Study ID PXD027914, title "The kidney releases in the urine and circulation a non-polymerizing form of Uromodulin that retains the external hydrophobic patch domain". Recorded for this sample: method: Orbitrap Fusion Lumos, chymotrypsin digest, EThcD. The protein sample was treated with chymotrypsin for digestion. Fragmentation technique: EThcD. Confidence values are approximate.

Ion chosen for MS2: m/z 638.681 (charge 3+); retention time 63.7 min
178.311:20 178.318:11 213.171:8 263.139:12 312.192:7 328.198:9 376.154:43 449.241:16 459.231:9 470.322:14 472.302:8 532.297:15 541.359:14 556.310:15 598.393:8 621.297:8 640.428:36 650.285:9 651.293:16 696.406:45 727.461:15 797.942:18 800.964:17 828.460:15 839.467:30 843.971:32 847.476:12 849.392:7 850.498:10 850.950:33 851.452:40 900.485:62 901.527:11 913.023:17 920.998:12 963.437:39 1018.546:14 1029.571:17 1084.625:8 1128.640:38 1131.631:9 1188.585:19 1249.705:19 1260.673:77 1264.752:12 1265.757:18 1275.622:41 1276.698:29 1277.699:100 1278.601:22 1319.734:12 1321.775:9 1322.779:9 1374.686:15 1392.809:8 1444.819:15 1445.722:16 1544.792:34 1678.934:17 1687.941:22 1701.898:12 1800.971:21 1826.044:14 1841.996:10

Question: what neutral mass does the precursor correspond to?
Take the m/z, subtract 1.00728, multiply what remains by 3, and you get 1913.021 Da.

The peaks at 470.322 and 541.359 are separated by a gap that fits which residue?
The difference is 71.037, which corresponds to alanine (A), residue mass 71.037.

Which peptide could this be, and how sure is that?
{"GYVPC(+57.02)GTPNKPSVAVRVL": 0.99}

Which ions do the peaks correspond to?
c(17)++ 900.485
c(12) 1275.622
c(16)++ iso1 851.452
c(9) 963.437
z(6) 640.428
c(15) 1544.792
c(16)++ 850.950
z(16)++ 839.467
c(11) 1188.585
z(12)+H 1265.757
y(15)++ 797.942
z(16)+H 1678.934
c(14) 1445.722
c(6) 651.293
z(7) 727.461
c(13) 1374.686
y(15)+++ 532.297
z(5) 541.359
z(4) 470.322
z(12) 1264.752
y(16)++ 847.476
z(17)++ 920.998
z(17)+H 1841.996
z(13)+H 1322.779
c(6)-H 650.285
z(13) 1321.775
c(8) 849.392